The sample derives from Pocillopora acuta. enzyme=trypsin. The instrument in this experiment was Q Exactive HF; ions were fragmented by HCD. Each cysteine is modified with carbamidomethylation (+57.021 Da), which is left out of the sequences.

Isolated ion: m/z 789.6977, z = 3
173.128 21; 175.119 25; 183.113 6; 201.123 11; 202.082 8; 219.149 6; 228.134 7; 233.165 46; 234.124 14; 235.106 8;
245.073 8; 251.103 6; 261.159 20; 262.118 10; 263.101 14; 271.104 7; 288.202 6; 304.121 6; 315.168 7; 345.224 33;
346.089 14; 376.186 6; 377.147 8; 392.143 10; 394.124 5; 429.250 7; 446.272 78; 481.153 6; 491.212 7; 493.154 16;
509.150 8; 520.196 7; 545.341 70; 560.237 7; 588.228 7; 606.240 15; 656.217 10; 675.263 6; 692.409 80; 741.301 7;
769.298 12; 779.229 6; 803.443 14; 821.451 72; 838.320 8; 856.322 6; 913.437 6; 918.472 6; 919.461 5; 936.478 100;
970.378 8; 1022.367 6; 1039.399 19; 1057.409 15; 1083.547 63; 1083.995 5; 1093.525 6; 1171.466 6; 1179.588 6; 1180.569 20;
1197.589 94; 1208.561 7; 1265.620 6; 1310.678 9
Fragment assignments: y1 = 175.119, y2 = 288.202, y3 = 345.224, y4 = 446.272, y5 = 545.341, y6 = 692.409, y7 = 821.451, y8 = 936.478, y9 = 1083.547, y10 = 1197.589, y11 = 1310.678, b2 = 261.159, b3 = 376.186, b4 = 491.212, b5 = 606.240, b6 = 769.298, b8 = 970.378, b9 = 1057.409, y4-17 = 429.250, y7-18 = 803.443, y8-18 = 918.472, y10-18 = 1179.588, y10-17 = 1180.569, b5-18 = 588.228, b7-18 = 838.320, b9-18 = 1039.399, a2 = 233.165, internal SL-28 = 173.128, internal SL-18 = 183.113, internal SL = 201.123, internal SN = 202.082, internal LN = 228.134, internal NF-28 = 234.124, internal FD-28 = 235.106, internal YS = 251.103, internal NF = 262.118, internal FD = 263.101, internal NSL = 315.168, internal DDD = 346.089, internal NFD = 377.147, internal FDE = 392.143, internal DDY = 394.124, internal DDYS = 481.153, internal FDDD = 493.154, internal DDDY = 509.150
Proposed peptides: {"IFDDDYSNSLNFDEFVTGLR": 0.99}
PTMs: none; Molecular formula: C106H151N25O37; Theoretical neutral mass: 2366.0703 Da; Matched intensity: 89%; Bonds covered: 17 of 19; Order not shown by the fragments: I1-F2, S7-N8